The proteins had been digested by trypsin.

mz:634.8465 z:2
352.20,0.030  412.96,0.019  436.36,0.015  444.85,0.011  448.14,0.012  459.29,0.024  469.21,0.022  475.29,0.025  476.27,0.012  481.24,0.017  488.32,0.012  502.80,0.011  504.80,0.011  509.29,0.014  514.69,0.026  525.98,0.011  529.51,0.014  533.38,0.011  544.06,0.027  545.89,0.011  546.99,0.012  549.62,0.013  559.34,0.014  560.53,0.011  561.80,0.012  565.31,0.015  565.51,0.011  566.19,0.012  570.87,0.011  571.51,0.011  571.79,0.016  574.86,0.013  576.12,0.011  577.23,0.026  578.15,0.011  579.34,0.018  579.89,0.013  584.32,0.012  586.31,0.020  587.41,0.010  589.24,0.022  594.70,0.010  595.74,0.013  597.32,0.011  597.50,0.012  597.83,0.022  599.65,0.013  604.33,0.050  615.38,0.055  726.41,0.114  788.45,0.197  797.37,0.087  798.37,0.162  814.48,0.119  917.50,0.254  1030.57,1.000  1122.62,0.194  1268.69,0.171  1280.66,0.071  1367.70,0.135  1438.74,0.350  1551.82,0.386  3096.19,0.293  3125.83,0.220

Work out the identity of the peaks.
352.20 b3+, 475.29 y4+, 481.24 b4+, 561.80 b10++, 584.32 y10++, 604.33 y5+, 788.45 y7+, 917.50 y8+, 1030.57 y9+, 1268.69 prec+

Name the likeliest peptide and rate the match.
1. THIEAIENTLK: secure, 99%

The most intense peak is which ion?
m/z 1030.57 corresponds to y9+, i.e. the last 9 residues (IEAIENTLK), charge 1+.

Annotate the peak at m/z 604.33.
The peak at m/z 604.33 is the ion y5+, which here means the last 5 residues (ENTLK), charge 1+.

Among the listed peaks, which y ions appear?
y4, y5, y7, y8, y9 and y10.